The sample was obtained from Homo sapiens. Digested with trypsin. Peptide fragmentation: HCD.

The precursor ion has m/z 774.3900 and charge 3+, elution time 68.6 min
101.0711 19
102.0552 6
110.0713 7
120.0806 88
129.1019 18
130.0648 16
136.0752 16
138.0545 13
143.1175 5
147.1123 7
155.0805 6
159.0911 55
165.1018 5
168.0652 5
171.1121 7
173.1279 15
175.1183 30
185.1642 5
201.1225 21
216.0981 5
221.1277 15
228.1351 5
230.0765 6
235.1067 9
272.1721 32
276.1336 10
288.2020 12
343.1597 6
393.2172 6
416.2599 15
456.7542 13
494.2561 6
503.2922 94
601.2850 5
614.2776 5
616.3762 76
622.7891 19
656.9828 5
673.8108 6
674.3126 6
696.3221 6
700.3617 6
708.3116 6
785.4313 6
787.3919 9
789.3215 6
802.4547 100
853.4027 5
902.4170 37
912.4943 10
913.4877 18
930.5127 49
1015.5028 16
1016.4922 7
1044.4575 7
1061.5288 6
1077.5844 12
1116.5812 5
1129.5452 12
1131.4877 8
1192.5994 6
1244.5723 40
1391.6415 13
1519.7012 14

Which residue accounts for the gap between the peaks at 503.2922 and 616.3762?
The difference is 113.0840, which corresponds to leucine or isoleucine (L/I), residue mass 113.0841.

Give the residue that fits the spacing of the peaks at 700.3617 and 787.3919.
The observed gap, 87.0302, agrees with the residue mass of serine (S), 87.0320.

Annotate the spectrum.
175.1183 [y1], 288.2020 [y2], 416.2599 [y3], 503.2922 [y4], 616.3762 [y5], 802.4547 [y6], 930.5127 [y7], 1077.5844 [y8], 1192.5994 [y9], 201.1225 [b2], 700.3617 [b6], 787.3919 [b7], 902.4170 [b8], 1015.5028 [b9], 1129.5452 [b10], 1244.5723 [b11], 622.7891 [b11^2+], 1391.6415 [b12], 696.3221 [b12^2+], 1519.7012 [b13], 785.4313 [y6-NH3], 393.2172 [y6-NH3^2+], 912.4943 [y7-H2O], 913.4877 [y7-NH3], 456.7542 [y7-H2O^2+], 614.2776 [b11-NH3^2+], 173.1279 [a2], 216.0981 [internal SQ], 228.1351 [internal LN], 230.0765 [internal ND], 276.1336 [internal FQ], 343.1597 [internal DLN], 101.0711 [imm(Q)], 102.0552 [imm(E)], 120.0806 [imm(F)], 159.0911 [imm(W)]

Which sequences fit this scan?
LSEDRVSDLNDFQWISQLR, confident

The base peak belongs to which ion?
The peak at m/z 802.4547 is y6: the last 6 residues (WISQLR), charge 1+.

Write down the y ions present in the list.
y1, y2, y3, y4, y5, y6, y7, y8 and y9.